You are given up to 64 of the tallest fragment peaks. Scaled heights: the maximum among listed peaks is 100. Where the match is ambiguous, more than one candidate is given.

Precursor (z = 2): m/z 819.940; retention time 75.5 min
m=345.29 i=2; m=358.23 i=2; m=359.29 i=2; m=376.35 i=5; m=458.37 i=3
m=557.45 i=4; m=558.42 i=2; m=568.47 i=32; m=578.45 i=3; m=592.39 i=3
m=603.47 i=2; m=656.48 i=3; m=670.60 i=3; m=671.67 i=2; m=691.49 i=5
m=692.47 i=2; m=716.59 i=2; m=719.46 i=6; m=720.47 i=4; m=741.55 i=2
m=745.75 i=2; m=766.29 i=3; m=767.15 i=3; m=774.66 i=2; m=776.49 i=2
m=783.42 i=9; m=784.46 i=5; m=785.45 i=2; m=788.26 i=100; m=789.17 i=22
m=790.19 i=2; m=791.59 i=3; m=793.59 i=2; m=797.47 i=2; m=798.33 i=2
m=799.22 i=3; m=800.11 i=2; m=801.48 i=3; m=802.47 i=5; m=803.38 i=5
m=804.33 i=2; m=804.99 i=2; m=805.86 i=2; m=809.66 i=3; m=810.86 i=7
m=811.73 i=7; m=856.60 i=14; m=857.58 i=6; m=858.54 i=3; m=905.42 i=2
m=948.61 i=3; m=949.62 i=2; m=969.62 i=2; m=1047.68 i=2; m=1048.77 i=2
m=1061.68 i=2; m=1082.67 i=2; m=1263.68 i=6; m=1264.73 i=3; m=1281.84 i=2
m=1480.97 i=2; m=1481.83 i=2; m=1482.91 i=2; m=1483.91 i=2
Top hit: (+229.16)-DLVIADGYLQM(+15.99)R
Estimated confidence: good
Mods: a TMT 6/10/11-plex tag on the N-terminus and oxidation on M11
Molecular formula: C69[13C]4H120N17[15N]O22S
Backbone bonds with an ion: 6 of 11
Annotated peaks: 783.42: y6, 1082.67: y9, 345.29: b1, 458.37: b2, 557.45: b3, 670.60: b4, 741.55: b5, 856.60: b6, 558.42: b3 iso1, 784.46: y6 iso1, 857.58: b6 iso1

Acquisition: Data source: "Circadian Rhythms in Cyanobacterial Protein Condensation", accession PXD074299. The sample was sourced from Synechococcus elongatus PCC 7942 = FACHB-805. Pellet and supernatant proteins chloroform-methanol extracted, trypsin digested, TMT labelled and fractionated; nano C18 Reprosil column, 180 min ACN gradient, Orbitrap Fusion Lumos DDA top20 HCD. Recorded for this sample: strain: PCC 7942; time: dawn; extract: soluble supernatant fraction. Digested with trypsin. Instrument: Orbitrap Fusion Lumos, CID. Fragment tolerance: 0.5 m/z.